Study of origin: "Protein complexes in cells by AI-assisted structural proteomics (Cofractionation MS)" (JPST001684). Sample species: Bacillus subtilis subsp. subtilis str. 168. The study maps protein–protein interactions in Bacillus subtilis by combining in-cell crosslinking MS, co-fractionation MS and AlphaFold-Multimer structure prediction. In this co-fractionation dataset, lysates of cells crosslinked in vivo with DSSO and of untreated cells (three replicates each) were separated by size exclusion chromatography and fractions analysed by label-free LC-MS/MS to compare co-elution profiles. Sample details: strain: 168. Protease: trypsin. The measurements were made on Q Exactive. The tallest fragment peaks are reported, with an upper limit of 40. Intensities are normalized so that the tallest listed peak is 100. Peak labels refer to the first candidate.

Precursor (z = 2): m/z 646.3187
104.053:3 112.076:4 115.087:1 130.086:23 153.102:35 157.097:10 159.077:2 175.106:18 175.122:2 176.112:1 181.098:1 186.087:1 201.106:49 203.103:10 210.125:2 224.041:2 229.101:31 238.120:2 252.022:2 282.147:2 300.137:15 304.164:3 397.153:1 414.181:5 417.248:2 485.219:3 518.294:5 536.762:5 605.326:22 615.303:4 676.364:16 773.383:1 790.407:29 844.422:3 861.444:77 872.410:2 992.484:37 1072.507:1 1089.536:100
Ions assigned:
M immonium: 104.053
int AS: 159.077
a2: 175.106
y1: 175.122
a2 iso1: 176.112
int AN: 186.087
int PM-28: 201.106
b2: 203.103
int PM: 229.101
b3-18: 282.147
int PMA: 300.137
y2: 304.164
int PMAN: 414.181
y3: 417.248
int PMANA: 485.219
y4: 518.294
y10-17^2+: 536.762
y5: 605.326
y6: 676.364
y7-17: 773.383
y7: 790.407
y8-17: 844.422
y8: 861.444
y9: 992.484
y10-17: 1072.507
y10: 1089.536
Candidate peptides:
1) TTPMANASTIER (prob. 99%)
Modified residues: none
Molecular formula: C52H90N16O20S
Monoisotopic mass: 1290.6238 Da
Precursor error: -0.7 ppm
Matched intensity: 83%
Cleavages seen: 10 of 11
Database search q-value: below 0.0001
Source protein: Large ribosomal subunit protein uL13 (rplM, P70974)
Species: Bacillus subtilis
Measured neutral mass: 1290.623 Da